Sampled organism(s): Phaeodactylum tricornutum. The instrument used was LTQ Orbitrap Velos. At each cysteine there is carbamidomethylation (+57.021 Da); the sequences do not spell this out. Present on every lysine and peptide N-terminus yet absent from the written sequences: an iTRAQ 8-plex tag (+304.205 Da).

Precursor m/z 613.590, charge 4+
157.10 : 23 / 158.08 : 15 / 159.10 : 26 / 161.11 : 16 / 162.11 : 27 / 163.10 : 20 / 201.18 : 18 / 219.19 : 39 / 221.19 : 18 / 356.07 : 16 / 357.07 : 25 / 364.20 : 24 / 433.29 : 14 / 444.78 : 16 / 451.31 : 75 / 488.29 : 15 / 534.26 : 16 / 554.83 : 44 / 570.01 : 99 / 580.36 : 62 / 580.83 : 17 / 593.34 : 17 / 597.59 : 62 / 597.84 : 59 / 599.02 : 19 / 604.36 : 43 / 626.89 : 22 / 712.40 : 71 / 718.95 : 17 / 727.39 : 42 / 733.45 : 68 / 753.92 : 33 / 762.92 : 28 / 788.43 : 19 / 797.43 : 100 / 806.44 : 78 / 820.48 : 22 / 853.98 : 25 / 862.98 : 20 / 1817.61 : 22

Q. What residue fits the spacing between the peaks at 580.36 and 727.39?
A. That is a gap of 147.03, so it matches methionine (M) with oxidation (residue mass 147.04).

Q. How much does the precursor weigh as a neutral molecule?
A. From (m/z − 1.00728) × 4 we get 2450.331 Da.

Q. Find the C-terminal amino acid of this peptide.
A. K = lysine.

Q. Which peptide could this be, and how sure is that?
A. KQQDVTDTSLM(+15.99)EK (99%)

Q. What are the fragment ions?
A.
y3++	364.20
b2++	433.29
y1	451.31
b4++	554.83
y2	580.36
parent-CH4SO++++	597.59
parent-CH4SO++++ 13C	597.84
b5++	604.36
b7++	712.40
y3	727.39
b8-H2O++	753.92
b8++	762.92
b9-H2O++	797.43
b9++	806.44
b10-H2O++	853.98
b10++	862.98

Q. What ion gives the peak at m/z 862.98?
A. The signal at m/z 862.98 corresponds to b10++, namely the first 10 residues (KQQDVTDTSL), charge 2+.

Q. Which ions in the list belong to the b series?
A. b2, b4, b5, b7, b8, b9 and b10.